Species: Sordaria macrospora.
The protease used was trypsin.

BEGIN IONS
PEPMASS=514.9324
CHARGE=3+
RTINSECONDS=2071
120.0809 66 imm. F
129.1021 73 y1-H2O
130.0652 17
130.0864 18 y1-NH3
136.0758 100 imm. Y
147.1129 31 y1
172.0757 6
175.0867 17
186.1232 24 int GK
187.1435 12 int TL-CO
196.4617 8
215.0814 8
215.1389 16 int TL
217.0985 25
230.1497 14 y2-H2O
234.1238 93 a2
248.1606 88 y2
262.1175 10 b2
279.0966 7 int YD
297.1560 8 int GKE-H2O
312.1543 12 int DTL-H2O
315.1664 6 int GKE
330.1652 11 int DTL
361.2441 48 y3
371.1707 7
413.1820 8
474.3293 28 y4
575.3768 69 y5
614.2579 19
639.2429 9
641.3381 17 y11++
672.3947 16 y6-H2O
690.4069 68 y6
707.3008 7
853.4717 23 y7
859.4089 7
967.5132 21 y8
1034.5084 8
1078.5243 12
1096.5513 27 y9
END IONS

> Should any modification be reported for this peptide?
None.

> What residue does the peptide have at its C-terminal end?
Lysine, K.

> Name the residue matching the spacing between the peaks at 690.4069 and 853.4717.
Observed 163.0648, residue mass 163.0633, matched to tyrosine (Y).

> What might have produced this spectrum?
NFGKENYDTLITK (prob. 99%)

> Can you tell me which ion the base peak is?
Ion imm. Y is the peak at m/z 136.0758: the immonium ion of tyrosine.

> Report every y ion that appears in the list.
y1, y2, y3, y4, y5, y6, y7, y8, y9 and y11.

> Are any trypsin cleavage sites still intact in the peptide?
The sequence shows 1: after K4.

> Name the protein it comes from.
Vacuolar protein sorting-associated protein 35 (SMACR_01064, A0A8S8ZM29), residues 730 to 742.